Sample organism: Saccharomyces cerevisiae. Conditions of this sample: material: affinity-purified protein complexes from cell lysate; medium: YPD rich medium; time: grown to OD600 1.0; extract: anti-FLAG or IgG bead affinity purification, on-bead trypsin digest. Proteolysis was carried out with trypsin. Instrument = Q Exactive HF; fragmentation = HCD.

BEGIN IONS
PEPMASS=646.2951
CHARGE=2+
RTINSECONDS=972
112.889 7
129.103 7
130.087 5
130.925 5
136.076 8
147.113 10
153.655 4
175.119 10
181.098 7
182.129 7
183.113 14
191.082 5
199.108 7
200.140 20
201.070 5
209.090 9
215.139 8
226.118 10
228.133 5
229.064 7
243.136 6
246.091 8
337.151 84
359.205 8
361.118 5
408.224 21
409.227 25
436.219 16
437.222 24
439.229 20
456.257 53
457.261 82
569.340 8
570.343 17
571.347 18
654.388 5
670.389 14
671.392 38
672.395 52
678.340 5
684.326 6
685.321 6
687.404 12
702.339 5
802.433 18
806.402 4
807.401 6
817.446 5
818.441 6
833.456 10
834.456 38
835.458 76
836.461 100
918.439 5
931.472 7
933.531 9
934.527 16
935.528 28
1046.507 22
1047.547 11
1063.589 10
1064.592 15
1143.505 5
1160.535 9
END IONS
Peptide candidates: {"MNDEDANELIK": 0.90}
Mods: none
Formula: C52H86N14O22S
Monoisotopic mass: 1290.5762 Da
Precursor error: -0.4 ppm
Explained intensity: 11%
Organism: Saccharomyces cerevisiae
Observed mass: 1290.576 Da
Cleavage: one end was not made by the enzyme
Stretches of unproven order: A6-I10
Explained peaks:
129.10 → y1-H2O
130.09 → y1-NH3
147.11 → y1
229.06 → b2-NH3
246.09 → b2
361.12 → b3
687.40 → y6
802.43 → y7
931.47 → y8
1046.51 → y9
1143.51 → y10-NH3
1160.54 → y10